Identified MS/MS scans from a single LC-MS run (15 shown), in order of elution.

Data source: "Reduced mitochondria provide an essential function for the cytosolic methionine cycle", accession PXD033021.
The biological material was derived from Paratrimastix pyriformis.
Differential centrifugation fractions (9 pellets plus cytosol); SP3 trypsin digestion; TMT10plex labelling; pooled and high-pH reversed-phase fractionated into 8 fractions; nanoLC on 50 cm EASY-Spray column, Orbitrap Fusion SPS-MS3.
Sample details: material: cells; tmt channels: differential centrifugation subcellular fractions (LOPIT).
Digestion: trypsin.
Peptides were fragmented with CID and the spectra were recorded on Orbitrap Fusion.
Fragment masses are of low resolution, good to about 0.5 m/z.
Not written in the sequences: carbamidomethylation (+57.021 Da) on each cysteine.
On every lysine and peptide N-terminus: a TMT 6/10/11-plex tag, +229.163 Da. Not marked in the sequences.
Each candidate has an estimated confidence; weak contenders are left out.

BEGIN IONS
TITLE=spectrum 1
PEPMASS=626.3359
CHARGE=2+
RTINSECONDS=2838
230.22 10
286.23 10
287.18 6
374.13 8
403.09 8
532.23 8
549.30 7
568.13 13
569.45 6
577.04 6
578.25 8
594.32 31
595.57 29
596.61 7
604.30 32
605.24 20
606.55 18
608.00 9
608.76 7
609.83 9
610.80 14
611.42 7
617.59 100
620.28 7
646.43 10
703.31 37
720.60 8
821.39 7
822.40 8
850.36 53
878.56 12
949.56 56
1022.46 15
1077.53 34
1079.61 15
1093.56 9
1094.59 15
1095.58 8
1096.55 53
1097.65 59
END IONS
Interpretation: GSGTNGFVQR
Assignment confidence: firm, 99%
Alternatives: none close
Fragment assignments: 617.59 p-H2O 2+, 949.56 b8, 850.36 b7, 703.31 b6, 1077.53 b9, 606.55 y5, 878.56 y8, 286.23 y2-NH3, 646.43 b5, 822.40 a7, 720.60 y6, 374.13 b2, 821.39 y7, 549.30 y4

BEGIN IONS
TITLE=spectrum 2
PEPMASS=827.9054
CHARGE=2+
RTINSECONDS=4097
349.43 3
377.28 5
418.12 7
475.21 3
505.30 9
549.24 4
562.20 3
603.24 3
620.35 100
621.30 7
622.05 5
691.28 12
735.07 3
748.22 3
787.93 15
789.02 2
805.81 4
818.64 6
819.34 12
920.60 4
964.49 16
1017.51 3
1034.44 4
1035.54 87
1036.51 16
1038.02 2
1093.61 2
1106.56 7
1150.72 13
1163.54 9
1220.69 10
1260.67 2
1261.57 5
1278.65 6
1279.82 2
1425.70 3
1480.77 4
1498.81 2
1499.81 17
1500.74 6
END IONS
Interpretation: FQGEGATDAGGPYR
Assignment confidence: firm, 99%
Alternatives: none close
Fragment assignments: 620.35 y6, 1035.54 b8, 1036.51 b8 isotope, 964.49 y10, 1150.72 y12, 691.28 b4, 1220.69 b11, 505.30 b2, 1163.54 b10, 1106.56 b9, 621.30 y6 isotope, 1278.65 y13, 1261.57 y13-NH3, 377.28 b1, 549.24 y5, 1480.77 b13, 920.60 b7, 1017.51 b8-H2O, 349.43 a1, 475.21 y4-NH3, 603.24 y6-NH3, 1260.67 y13-H2O, 1093.61 y11, 1279.82 y13 isotope

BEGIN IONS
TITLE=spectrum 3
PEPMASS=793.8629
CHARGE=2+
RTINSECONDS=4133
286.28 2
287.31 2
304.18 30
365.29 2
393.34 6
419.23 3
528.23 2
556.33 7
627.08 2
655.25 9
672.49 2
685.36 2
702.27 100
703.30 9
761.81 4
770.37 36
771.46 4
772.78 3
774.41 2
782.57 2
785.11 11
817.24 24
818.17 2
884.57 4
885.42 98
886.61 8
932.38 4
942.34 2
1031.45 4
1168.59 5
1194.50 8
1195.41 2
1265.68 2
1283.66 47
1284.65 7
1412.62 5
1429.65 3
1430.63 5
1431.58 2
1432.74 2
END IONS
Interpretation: YYVDDGPEDER
Assignment confidence: firm, 99%
Alternatives: none close
Fragment assignments: 702.27 y6, 885.42 b5, 1283.66 b9, 770.37 b4, 304.18 y2, 817.24 y7, 785.11 p-H2O 2+, 703.30 y6 isotope, 655.25 b3, 1194.50 y10, 886.61 b5 isotope, 556.33 b2, 1284.65 b9 isotope, 393.34 b1, 1412.62 b10, 1168.59 b8, 771.46 b4 isotope, 932.38 y8, 1031.45 y9, 419.23 y3, 365.29 a1, 1265.68 b9-H2O, 942.34 b6, 286.28 y2-H2O, 818.17 y7 isotope, 528.23 a2, 685.36 y6-NH3, 1195.41 y10 isotope

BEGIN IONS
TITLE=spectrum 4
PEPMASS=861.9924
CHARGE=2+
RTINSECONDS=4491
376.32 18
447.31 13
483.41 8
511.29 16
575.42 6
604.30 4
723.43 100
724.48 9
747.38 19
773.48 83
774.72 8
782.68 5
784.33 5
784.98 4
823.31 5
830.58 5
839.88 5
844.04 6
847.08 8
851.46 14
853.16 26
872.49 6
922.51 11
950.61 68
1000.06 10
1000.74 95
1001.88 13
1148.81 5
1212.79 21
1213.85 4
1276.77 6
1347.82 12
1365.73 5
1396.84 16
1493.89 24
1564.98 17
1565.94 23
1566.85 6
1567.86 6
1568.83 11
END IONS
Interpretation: PPSPDGAVPTQAK
Assignment confidence: firm, 99%
Alternatives: none close
Fragment assignments: 723.43 b5, 1000.74 y8, 773.48 y5, 950.61 b8, 853.16 p-H2O 2+, 1212.79 y10, 376.32 y1, 1396.84 y12, 511.29 b3, 851.46 b7, 1001.88 y8 isotope, 447.31 y2, 1347.82 b12, 922.51 a8, 724.48 b5 isotope, 483.41 a3, 575.42 y3, 1276.77 b11, 872.49 y6, 1148.81 b10, 1213.85 y10 isotope

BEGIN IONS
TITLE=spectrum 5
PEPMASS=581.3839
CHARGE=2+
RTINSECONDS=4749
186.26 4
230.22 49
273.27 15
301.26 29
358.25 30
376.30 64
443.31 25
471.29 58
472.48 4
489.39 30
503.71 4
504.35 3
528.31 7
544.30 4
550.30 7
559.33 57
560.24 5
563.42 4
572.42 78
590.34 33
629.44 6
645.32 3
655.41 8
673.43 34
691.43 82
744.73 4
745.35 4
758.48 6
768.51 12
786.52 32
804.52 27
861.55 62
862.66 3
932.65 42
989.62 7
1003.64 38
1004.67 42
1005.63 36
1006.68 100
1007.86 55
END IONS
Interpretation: AGLTTLK
Assignment confidence: firm, 99%
Alternatives: none close
Fragment assignments: 691.43 y4, 376.30 y1, 861.55 y6, 471.29 b3, 673.43 b5, 590.34 y3, 786.52 b6, 358.25 b2, 489.39 y2, 301.26 b1, 804.52 y5, 443.31 a3, 273.27 a1, 768.51 b6-H2O, 655.41 b5-H2O, 758.48 a6, 544.30 a4, 472.48 b3 isotope, 862.66 y6 isotope

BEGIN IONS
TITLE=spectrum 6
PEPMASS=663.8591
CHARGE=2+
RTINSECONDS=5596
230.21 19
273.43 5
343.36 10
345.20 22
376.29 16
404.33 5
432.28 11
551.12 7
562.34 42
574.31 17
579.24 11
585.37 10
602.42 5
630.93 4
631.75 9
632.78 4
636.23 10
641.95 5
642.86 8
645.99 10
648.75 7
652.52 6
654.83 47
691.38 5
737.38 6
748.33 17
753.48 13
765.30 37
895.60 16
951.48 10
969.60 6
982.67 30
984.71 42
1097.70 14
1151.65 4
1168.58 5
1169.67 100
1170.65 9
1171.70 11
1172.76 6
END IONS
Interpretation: DSFGEWK
Assignment confidence: firm, 99%
Alternatives: none close
Fragment assignments: 654.83 p-H2O 2+, 562.34 y2, 765.30 b5, 982.67 y6, 345.20 b1, 748.33 y4, 895.60 y5, 376.29 y1, 579.24 b3, 432.28 b2, 636.23 b4, 951.48 b6, 551.12 a3, 737.38 a5, 691.38 y3, 404.33 a2

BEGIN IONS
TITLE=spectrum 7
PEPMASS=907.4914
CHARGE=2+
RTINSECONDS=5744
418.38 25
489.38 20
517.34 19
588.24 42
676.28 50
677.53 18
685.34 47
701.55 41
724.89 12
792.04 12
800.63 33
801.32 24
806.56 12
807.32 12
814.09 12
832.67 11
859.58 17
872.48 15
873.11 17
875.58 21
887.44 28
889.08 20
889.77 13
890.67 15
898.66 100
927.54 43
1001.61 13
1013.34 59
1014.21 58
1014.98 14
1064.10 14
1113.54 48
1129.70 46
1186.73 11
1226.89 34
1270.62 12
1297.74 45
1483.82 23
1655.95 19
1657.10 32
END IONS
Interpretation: TSVALWNQGPQVER
Assignment confidence: firm, 99%
Alternatives: none close
Fragment assignments: 898.66 p-H2O 2+, 1113.54 y9, 685.34 y6, 1129.70 b8, 1297.74 y11, 927.54 y8, 588.24 b4, 701.55 b5, 1226.89 y10, 887.44 b6, 418.38 b2, 1483.82 y13, 489.38 a3, 517.34 b3, 859.58 a6, 1001.61 b7, 1186.73 b9

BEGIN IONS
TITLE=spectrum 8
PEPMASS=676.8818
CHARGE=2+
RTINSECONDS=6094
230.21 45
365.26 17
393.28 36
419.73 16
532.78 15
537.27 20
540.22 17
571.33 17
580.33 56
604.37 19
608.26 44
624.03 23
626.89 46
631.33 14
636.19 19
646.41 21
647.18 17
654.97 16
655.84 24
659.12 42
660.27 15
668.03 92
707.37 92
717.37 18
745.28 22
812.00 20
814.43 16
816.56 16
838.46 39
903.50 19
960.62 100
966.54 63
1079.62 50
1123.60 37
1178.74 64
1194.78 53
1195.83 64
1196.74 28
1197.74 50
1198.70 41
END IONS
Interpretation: YGSAVMQLVR
Assignment confidence: firm, 99%
Alternatives: none close
Fragment assignments: 960.62 y9, 668.03 p-H2O 2+, 707.37 b5, 1178.74 b9, 966.54 b7, 580.33 a4, 1079.62 b8, 608.26 b4, 838.46 b6, 393.28 b1, 646.41 y5, 537.27 b3, 903.50 y8, 365.26 a1, 816.56 y7

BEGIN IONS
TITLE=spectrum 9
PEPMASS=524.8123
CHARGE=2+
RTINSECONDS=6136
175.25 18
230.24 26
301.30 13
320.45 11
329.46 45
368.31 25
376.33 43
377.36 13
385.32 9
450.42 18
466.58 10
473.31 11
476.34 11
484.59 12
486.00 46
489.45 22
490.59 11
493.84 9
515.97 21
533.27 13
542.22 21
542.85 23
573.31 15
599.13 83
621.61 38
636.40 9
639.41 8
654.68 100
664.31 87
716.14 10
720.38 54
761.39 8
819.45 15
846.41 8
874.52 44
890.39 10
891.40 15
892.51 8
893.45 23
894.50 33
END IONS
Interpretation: VFGMPLR
Assignment confidence: firm, 99%
Alternatives: none close
Fragment assignments: 664.31 b4, 720.38 y6, 874.52 b6, 368.31 y3-NH3, 515.97 p-H2O 2+, 175.25 y1, 573.31 y5, 533.27 b3, 301.30 a1, 476.34 b2, 636.40 a4, 385.32 y3, 761.39 b5, 846.41 a6

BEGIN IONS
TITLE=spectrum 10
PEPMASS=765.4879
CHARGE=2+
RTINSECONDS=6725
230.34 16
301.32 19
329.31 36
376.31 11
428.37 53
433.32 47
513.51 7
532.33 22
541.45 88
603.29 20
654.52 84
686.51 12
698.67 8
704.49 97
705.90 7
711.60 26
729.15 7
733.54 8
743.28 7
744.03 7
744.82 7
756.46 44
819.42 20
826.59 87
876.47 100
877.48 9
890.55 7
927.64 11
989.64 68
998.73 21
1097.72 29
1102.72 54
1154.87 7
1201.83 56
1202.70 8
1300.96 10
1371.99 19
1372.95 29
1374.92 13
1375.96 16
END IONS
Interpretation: VVLLGDTAVGK
Assignment confidence: firm, 99%
Alternatives: none close
Fragment assignments: 876.47 y7, 704.49 y5, 541.45 b3, 826.59 b6, 654.52 b4, 989.64 y8, 1201.83 y10, 1102.72 y9, 428.37 b2, 433.32 y2, 756.46 p-H2O 2+, 329.31 b1, 1097.72 b9, 711.60 b5, 532.33 y3, 998.73 b8, 603.29 y4, 819.42 y6, 301.32 a1, 686.51 y5-H2O, 376.31 y1, 927.64 b7, 877.48 y7 isotope, 1202.70 y10 isotope, 1154.87 b10, 513.51 a3

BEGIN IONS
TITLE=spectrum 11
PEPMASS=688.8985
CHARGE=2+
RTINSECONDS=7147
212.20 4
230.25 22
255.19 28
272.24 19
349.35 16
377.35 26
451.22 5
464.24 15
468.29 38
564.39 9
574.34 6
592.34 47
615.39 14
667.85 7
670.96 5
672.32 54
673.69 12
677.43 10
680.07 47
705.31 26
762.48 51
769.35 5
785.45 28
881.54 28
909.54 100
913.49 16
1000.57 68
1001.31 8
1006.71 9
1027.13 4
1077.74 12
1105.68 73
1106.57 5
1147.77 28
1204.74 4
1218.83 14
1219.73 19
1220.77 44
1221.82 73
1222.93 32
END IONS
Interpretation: FSQLGFPVPR
Assignment confidence: firm, 99%
Alternatives: none close
Fragment assignments: 909.54 b6, 1105.68 b8, 1000.57 y9, 672.32 y6, 762.48 b5, 592.34 b3, 680.07 p-H2O 2+, 468.29 y4, 255.19 y2-NH3, 785.45 y7, 881.54 a6, 705.31 b4, 377.35 b1, 272.24 y2, 913.49 y8, 349.35 a1, 464.24 b2, 615.39 y5, 677.43 a4, 1006.71 b7, 564.39 a3, 574.34 b3-H2O, 451.22 y4-NH3, 1106.57 b8 isotope

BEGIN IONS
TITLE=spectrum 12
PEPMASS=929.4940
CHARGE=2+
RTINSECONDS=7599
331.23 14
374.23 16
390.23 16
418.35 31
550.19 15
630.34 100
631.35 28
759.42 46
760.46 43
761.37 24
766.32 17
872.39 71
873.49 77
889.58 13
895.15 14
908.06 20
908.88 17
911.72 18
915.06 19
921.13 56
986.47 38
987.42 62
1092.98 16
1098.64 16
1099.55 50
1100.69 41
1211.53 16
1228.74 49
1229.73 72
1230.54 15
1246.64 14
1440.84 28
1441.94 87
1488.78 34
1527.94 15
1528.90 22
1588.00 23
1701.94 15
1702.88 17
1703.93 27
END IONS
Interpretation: TSPDELPEFIEVPR
Assignment confidence: firm, 99%
Alternatives: none close
Fragment assignments: 630.34 b4, 872.39 b6, 1099.55 y9, 1228.74 y10, 759.42 b5, 1100.69 y9 isotope, 986.47 y8, 418.35 b2, 1440.84 y12, 631.35 b4 isotope, 1098.64 b8, 1211.53 y10-NH3, 390.23 a2, 550.19 y9 2+, 1527.94 y13, 331.23 b1, 889.58 y7

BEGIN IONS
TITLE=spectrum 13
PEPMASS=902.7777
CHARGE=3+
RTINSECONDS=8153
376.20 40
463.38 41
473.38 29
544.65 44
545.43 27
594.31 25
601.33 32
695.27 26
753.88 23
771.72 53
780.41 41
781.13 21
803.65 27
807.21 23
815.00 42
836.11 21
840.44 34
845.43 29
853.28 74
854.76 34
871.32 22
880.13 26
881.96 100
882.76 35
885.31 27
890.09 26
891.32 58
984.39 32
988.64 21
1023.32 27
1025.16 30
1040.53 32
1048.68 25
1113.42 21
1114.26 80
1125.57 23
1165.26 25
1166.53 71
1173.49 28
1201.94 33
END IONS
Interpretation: TFDPAAANAIEQTYCETMSK
Assignment confidence: good, 90%
Alternatives: none close
Fragment assignments: 1166.53 b19 2+, 463.38 y2, 780.41 b13 2+, 376.20 y1, 984.39 y6, 601.33 b10 2+, 845.43 y12 2+, 695.27 y4, 594.31 y3, 1113.42 b18-H2O 2+

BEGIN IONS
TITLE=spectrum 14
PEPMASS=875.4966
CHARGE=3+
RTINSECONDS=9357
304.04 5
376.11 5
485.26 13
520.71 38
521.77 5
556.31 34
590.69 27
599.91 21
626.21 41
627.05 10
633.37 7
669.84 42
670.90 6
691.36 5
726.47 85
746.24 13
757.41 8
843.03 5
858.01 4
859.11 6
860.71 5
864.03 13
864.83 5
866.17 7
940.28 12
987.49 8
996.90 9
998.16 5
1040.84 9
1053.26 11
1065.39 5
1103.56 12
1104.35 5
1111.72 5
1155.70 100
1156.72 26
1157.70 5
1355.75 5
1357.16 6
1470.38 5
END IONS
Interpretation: TVPTELVAASASLPAGAILITDER
Assignment confidence: firm, 99%
Alternatives: none close
Fragment assignments: 1155.70 y11, 726.47 b13-H2O 2+, 520.71 b8 2+ or y4, 556.31 b9 2+, 1156.72 y11 isotope, 599.91 b10 2+, 746.24 y6, 485.26 b7 2+ or y9-H2O 2+, 1103.56 b21 2+, 940.28 b18 2+, 1053.26 b20 2+, 1040.84 b8 or y21-H2O 2+, 996.90 b19 2+, 987.49 y9, 633.37 y5, 1355.75 y13, 1111.72 b9, 304.04 y2

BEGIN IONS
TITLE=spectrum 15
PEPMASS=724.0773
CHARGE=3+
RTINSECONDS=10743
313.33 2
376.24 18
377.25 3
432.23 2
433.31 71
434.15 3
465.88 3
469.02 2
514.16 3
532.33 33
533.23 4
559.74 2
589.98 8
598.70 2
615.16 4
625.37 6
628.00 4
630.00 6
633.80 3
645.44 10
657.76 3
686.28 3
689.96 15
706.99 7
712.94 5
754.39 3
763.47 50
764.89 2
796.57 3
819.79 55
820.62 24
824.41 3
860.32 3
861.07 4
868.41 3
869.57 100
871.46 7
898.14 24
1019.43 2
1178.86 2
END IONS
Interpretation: SSFDSAIQIAEFIVGK
Assignment confidence: good, 90%
Alternatives: none close
Fragment assignments: 869.57 b14 2+, 433.31 y2, 819.79 b13 2+, 763.47 b12 2+, 532.33 y3, 898.14 b15 2+, 376.24 y1, 689.96 b11 2+, 645.44 y4, 589.98 b9 2+, 625.37 b10 2+, 824.41 b6, 377.25 y1 isotope, 754.39 b12-H2O 2+, 434.15 y2 isotope